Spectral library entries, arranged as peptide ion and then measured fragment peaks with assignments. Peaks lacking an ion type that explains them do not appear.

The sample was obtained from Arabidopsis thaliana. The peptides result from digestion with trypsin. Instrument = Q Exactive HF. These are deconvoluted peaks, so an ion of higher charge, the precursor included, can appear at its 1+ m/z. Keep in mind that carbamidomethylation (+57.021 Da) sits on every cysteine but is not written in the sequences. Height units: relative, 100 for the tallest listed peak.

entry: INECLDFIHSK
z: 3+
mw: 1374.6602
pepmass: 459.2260
moz: [110.072,120.081,129.102,133.043,147.112,211.107,216.097,226.082,228.134,234.144,244.094,353.193,357.175,371.204,404.122,484.287,500.181,631.356,746.383,859.470,1019.495]
intensity: [37.2,100.0,43.1,30.7,33.9,19.9,37.3,23.7,28.9,45.7,39.8,23.3,21.5,88.9,20.5,32.4,18.8,61.7,89.6,41.1,69.2]
label: ["imm. H","imm. F","y1-H2O","imm. C(cam)","y1","b2-NH3","internal NE-CO","internal NE-H2O","b2","y2","internal NE","y3-H2O","b3","y3","internal NEC","y4","b4-NH3","y5","y6","y7","y8"]
Match probability: 0.99